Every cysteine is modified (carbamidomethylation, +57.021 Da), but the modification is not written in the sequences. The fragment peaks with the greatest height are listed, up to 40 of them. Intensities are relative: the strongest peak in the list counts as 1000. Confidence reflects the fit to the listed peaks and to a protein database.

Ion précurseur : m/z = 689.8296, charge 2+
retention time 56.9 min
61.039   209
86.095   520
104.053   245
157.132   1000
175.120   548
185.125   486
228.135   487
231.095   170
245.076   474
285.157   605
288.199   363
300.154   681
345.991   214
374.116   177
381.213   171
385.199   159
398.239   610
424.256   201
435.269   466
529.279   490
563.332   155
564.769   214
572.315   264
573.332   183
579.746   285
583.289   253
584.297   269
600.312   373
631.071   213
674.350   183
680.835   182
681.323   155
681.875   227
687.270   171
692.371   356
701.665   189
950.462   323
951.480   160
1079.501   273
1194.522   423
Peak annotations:
  175.120 y1 +R
  288.199 y2 +L
  435.269 y3 +F
  563.332 y4 +Q
  692.371 y5 +E
  950.462 y7 +EE
  1079.501 y8 +E
  1194.522 y9 +D
  185.125 b2 +AL
  300.154 b3 +D
  687.270 b6 +EEE
  674.350 y5-H2O
  157.132 a2
  680.835 precursor-H2O++
  681.323 precursor-NH3++
  245.076 int. DE
  374.116 int. DEE
  86.095 immonium L/I
Sequence: ALDEEEEQFLR (confidence 99%)
Modifications: none
Calculated mass: 1377.6412 Da
Precursor error: +2.5 ppm
Intensity explained: 53%
Backbone bonds with an ion: 8 of 10
Taxon: Haloferax mediterranei
Neutral mass: 1377.645 Da
Residues whose order the peaks leave open: A1-L2

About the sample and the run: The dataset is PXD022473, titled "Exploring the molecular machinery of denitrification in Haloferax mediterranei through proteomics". The sample was prepared from Haloferax mediterranei ATCC 33500. Recorded for this sample: strain: R-4 (ATCC 33500); material: membrane fraction (detergent micelles); genotype: wild type; treatment: anaerobic with 50 mM nitrate (denitrifying); time: 6 days anaerobic incubation; medium: 20% salt water with 0.5% yeast extract; extract: Triton X-100 solubilised membrane proteins; method: reversed-phase peptide LC, positive ESI QTOF, Auto MS/MS. Digested with trypsin. Fragment ions were generated by CID.